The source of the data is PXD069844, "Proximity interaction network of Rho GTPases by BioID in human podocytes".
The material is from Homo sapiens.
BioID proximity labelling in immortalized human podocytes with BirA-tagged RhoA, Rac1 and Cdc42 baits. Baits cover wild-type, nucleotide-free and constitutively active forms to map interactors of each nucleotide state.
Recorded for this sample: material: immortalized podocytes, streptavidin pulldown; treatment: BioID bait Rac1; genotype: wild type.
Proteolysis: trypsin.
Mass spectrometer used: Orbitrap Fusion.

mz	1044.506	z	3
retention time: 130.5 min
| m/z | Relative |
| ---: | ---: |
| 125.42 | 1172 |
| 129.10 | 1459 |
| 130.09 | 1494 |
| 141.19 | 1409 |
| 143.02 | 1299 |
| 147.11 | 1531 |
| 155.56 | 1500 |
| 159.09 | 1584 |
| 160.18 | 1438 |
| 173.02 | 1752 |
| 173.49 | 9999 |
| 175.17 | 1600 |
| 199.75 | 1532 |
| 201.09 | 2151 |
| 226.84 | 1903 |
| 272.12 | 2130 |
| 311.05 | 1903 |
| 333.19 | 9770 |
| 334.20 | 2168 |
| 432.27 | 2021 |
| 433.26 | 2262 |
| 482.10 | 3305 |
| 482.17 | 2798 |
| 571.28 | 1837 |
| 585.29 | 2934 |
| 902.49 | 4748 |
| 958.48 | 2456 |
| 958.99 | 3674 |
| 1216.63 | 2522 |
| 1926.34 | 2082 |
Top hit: EAAAELESGSIASPLGSTDESNLNQDLVWK, 0.90
Molecular formula: C133H211N35O52
Calculated mass: 3130.4942 Da
Intensity explained: 49%
Cleavages seen: 9 of 29
Source protein: Ankyrin repeat domain-containing protein 26 (ANKRD26, Q9UPS8)
Location: 1666-1695
Precursor neutral mass: 3130.496 Da
Explained peaks: 147.11 y1, 333.19 y2, 432.27 y3, 902.49 y7, 1216.63 y10, 958.48 y17++, 201.09 b2, 272.12 b3, 585.29 b6, 129.10 y1-H2O, 130.09 y1-NH3, 159.09 imm. W, 958.99 y17++ isotope